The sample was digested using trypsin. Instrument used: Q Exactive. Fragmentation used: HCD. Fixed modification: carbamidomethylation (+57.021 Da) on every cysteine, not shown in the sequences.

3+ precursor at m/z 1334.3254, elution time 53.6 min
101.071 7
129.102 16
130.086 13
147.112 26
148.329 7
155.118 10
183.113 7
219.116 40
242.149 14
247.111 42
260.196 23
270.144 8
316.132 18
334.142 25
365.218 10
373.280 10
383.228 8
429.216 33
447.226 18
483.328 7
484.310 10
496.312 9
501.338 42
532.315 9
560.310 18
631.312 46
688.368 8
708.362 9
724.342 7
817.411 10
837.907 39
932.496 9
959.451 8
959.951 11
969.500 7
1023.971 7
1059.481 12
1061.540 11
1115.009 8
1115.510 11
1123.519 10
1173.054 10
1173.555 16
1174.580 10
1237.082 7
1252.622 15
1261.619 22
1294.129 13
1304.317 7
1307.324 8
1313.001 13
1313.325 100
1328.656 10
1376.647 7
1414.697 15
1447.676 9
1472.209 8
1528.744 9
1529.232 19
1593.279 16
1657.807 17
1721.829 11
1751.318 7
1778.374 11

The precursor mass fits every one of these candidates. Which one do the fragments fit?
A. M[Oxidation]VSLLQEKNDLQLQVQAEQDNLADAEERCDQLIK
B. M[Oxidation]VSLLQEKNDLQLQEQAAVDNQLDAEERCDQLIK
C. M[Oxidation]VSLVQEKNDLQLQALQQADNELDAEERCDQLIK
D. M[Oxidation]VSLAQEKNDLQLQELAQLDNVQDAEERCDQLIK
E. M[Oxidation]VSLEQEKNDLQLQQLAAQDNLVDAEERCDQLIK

Candidate A. b and y ions with a match: 26 for A, 20 for B, 14 for C, 12 for D and 12 for E.

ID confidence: 0.99
What each peak is:
mz,ion
147.112,y1 +K
260.196,y2 +I
373.280,y3 +L
501.338,y4 +Q
932.496,y7 +RCD
1061.540,y8 +E
1261.619,y10 +AE
631.312,y10²⁺
1376.647,y11 +D
1447.676,y12 +A
724.342,y12²⁺
837.907,y14²⁺ +NL
959.451,y16²⁺ +QD
1023.971,y17²⁺ +E
1059.481,y18²⁺ +A
1123.519,y19²⁺ +Q
1173.054,y20²⁺ +V
1237.082,y21²⁺ +Q
247.111,b2 +M[Oxidation]V
334.142,b3 +S
447.226,b4 +L
560.310,b5 +L
688.368,b6 +Q
817.411,b7 +E
1174.580,b10 +KND
708.362,b12²⁺ +LQ
129.102,y1-H2O
130.086,y1-NH3
483.328,y4-H2O
484.310,y4-NH3
1173.555,y9-NH3
1115.009,y19-NH3²⁺
183.113,b2-CH4SO
270.144,b3-CH4SO
316.132,b3-H2O
383.228,b4-CH4SO
429.216,b4-H2O
496.312,b5-CH4SO
969.500,b17-NH3²⁺
219.116,a2
532.315,a5
1328.656,precursor-NH3³⁺
242.149,LQ internal
101.071,Q immonium
959.951,y16²⁺ iso1
1115.510,y19-NH3²⁺ iso1